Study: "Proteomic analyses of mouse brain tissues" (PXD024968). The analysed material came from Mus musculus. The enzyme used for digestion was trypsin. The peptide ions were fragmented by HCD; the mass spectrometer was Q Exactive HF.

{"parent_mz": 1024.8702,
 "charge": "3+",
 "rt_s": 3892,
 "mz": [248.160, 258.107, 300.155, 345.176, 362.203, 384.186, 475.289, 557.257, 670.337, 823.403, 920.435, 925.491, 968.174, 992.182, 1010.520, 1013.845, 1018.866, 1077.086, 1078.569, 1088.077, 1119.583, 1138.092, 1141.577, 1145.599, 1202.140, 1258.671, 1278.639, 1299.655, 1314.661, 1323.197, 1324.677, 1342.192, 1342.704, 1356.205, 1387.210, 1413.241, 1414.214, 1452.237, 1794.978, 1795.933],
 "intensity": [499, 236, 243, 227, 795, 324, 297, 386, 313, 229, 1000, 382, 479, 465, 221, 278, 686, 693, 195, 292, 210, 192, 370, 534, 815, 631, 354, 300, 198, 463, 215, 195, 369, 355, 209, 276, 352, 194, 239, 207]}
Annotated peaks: none made
Assignment: no confident match
Precursor neutral mass: 3071.589 Da